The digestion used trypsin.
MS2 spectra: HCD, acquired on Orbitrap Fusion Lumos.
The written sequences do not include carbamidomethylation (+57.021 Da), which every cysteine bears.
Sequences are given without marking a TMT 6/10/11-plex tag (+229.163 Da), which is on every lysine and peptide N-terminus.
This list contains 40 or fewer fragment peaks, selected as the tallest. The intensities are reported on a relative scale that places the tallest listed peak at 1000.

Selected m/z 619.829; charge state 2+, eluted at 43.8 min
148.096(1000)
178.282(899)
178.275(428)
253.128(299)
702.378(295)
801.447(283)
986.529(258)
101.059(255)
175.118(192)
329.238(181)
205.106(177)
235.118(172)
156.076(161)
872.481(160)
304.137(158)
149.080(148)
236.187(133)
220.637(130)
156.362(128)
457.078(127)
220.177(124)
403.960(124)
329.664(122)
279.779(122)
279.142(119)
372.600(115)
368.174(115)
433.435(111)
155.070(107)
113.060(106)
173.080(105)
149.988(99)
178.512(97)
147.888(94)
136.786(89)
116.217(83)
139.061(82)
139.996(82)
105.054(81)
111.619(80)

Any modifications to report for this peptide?
The answer is no.

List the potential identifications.
VVGGCVANPH
Reliability: 0.99

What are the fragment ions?
y1+ 156.076; y2-H2O+ 235.118; y2+ 253.128; b1+ 329.238; b5+ 702.378; b6+ 801.447; b7+ 872.481; b8+ 986.529

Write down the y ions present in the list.
y1 and y2.

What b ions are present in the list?
b1, b5, b6, b7 and b8.